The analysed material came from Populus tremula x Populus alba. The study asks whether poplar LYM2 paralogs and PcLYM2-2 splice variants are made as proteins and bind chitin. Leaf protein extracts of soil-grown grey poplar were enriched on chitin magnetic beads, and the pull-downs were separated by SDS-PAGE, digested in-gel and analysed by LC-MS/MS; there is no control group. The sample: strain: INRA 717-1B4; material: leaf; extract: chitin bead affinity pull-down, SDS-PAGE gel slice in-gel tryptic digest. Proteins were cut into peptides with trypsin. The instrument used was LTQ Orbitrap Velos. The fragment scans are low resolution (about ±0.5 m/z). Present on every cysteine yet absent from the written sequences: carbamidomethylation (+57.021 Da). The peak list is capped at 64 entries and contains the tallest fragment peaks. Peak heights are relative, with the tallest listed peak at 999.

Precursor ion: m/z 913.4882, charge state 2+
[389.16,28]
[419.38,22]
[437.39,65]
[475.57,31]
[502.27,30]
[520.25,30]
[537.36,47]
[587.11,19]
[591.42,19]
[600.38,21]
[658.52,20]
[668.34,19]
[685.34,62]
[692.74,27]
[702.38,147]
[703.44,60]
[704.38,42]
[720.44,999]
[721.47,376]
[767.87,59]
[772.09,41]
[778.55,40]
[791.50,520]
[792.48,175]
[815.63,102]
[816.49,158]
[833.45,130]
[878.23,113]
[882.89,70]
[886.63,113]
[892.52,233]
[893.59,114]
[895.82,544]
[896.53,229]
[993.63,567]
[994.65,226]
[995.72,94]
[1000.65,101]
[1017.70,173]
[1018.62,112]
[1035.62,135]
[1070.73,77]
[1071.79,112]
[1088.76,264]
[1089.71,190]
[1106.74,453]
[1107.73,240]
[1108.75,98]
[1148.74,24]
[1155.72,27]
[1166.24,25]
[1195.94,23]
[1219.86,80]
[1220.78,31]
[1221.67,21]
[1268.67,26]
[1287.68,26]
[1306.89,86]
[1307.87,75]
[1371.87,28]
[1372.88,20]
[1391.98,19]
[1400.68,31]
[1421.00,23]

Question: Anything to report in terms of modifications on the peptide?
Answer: No, none.

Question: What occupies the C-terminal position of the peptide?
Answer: Arginine, written R.

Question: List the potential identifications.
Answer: EYNLSLITTAPSVVYR - very strong

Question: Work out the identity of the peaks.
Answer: 720.44: y6+ or b6+; 993.63: y9+; 791.50: y7+; 1106.74: y10+; 1088.76: y10-H2O+ or b10-H2O+; 1107.73: y10+ M+1; 892.52: y8+; 994.65: y9+ M+1; 792.48: y7+ M+1; 1017.70: b9-H2O+; 816.49: b7-NH3+; 702.38: b6-H2O+; 1035.62: b9+; 833.45: b7+; 893.59: y8+ M+1; 815.63: b7-H2O+; 1306.89: y12+; 1219.86: y11+; 1307.87: y12+ M+1; 437.39: y3+; 1220.78: y11+ M+1; 502.27: b4-H2O+; 520.25: b4+; 1371.87: b13-H2O+; 389.16: b3-H2O+; 419.38: y3-H2O+

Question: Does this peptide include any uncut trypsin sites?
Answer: It has none.